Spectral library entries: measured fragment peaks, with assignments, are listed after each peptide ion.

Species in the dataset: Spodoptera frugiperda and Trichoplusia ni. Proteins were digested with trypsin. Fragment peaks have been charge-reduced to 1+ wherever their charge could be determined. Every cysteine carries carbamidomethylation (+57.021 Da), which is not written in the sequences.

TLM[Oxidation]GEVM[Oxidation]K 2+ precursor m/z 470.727
129.102 <13> (y1-H2O);
130.086 <7> (y1-NH3);
143.118 <2>;
147.113 <17> (y1);
157.134 <11>;
167.093 <2>;
169.134 <3>;
178.212 <4>;
180.102 <6>;
185.128 <5>;
187.144 <100> (a2);
195.087 <6>;
205.064 <3>;
212.140 <1>;
215.139 <17> (b2);
230.149 <3> (y2-CH4SO);
242.187 <3>;
247.111 <1>;
260.197 <34>;
266.125 <3>;
294.148 <14> (y2);
298.178 <1> (b3-CH4SO);
329.217 <2> (y3-CH4SO);
334.108 <5> (int M[Oxidation]GE);
350.684 <6>;
351.217 <6>;
363.662 <2> (y6++);
367.171 <1>;
370.191 <4>;
379.198 <12>;
393.216 <7> (y3);
405.708 <5>;
406.728 <2>;
414.716 <12>;
423.162 <1>;
433.174 <5> (int M[Oxidation]GEV);
441.173 <4>;
462.256 <6>;
480.184 <5>;
480.258 <4>;
498.194 <11>;
515.285 <16> (y5-CH4SO);
516.208 <4>;
522.258 <1> (y4);
551.222 <4>;
563.304 <11>;
569.234 <7>;
579.283 <31> (y5);
598.320 <18>;
611.276 <3>;
635.294 <5>;
662.319 <76> (y6-CH4SO);
664.307 <10>;
682.318 <19>;
700.363 <4>;
726.317 <46> (y6);
739.371 <3>;
757.385 <19>;
775.402 <5> (y7-CH4SO);
795.384 <3>;
810.403 <1>;
828.423 <12>;
839.404 <7> (y7);
876.452 <5>
Probability: 99%

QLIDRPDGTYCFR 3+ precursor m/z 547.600
120.081 <2> (imm(F));
136.076 <4> (imm(Y));
175.119 <3> (y1);
196.145 <10>;
197.129 <11>;
214.155 <6> (a2);
215.139 <1>;
224.139 <4> (b2-H2O);
225.122 <2> (b2-NH3);
242.150 <1> (b2);
255.109 <2>;
304.679 <1> (b5-H2O++);
305.157 <1> (y2-NH3);
310.214 <1>;
322.187 <2> (y2);
385.220 <2> (int IDR);
433.222 <1>;
482.218 <10> (y3);
484.216 <3> (int DRPD);
532.290 <2>;
535.596 <1>;
535.922 <1>;
597.300 <5>;
609.335 <3> (b5-NH3);
643.783 <35> (y10++);
679.361 <2>;
680.364 <4>;
746.330 <2> (y5);
779.430 <1>;
803.351 <18> (y6);
812.389 <2>;
820.433 <6> (b7-H2O);
821.415 <3> (b7-NH3);
850.472 <3>;
878.436 <4> (b8-NH3);
918.389 <3>;
951.488 <1>;
961.473 <2>;
979.488 <3> (b9-NH3);
997.418 <2> (y8-H2O);
1015.432 <13> (y8);
1093.538 <3>;
1153.514 <5> (y9-H2O);
1171.533 <21> (y9);
1251.525 <1>;
1268.548 <11> (y10-H2O);
1296.542 <1>;
1381.634 <7> (y11-H2O);
1399.644 <99> (y11);
1409.632 <2>;
1512.729 <18> (y12);
1622.776 <100>;
1624.754 <3>
Probability: 99%

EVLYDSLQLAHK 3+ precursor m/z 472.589
120.081 <19>;
129.102 <6> (y1-H2O);
131.583 <2>;
136.076 <36> (imm(Y));
147.113 <5> (y1);
173.129 <6>;
175.120 <4>;
178.209 <3>;
183.113 <25>;
187.108 <16>;
201.124 <29> (a2);
207.113 <100>;
211.145 <3>;
212.103 <4>;
215.103 <6>;
221.128 <6>;
229.118 <13> (b2);
230.114 <4>;
232.124 <2>;
235.108 <14>;
241.083 <5>;
249.124 <10>;
249.160 <24>;
258.109 <17>;
261.157 <4>;
279.098 <5>;
284.173 <16> (y2);
295.791 <3>;
343.161 <5>;
348.189 <14>;
355.212 <12> (y3);
358.209 <36>;
373.198 <16>;
398.733 <5> (y7++);
405.224 <4>;
456.256 <6> (y8++);
461.205 <5>;
461.269 <27>;
463.749 <5>;
468.289 <10> (y4);
537.785 <14> (y9++);
579.326 <4> (y5-NH3);
596.354 <6> (y5);
608.342 <24>;
709.389 <67>;
715.405 <4>;
796.477 <20> (y7);
911.499 <29> (y8)
Probability: 99%